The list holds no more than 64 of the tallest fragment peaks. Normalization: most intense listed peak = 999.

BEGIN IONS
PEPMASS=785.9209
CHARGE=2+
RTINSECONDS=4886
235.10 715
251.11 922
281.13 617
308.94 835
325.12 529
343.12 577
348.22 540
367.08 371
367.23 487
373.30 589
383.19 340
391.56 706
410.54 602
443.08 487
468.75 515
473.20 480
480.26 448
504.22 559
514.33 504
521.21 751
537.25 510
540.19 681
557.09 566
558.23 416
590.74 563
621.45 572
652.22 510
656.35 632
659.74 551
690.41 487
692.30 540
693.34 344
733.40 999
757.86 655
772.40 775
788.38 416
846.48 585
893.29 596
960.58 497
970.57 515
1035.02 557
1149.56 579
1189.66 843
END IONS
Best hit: SFFTEIIASISDIK (90%)
Elemental formula: C73H115N15O23
Cleavages seen: 4 of 13
Measured neutral mass: 1569.827 Da
Residues the ladder does not order: S1-F2, T4-I6, A8-K14
Annotation:
m/z 235.10: b2+
m/z 733.40: y7+
m/z 846.48: y8+
m/z 1189.66: y11+

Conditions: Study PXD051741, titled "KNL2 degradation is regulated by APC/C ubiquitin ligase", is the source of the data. Species of origin: Arabidopsis thaliana. Conditions of this sample: extract: IgG bead affinity purification, in-gel tryptic digest. Proteolytic enzyme: trypsin. These spectra were measured on maXis.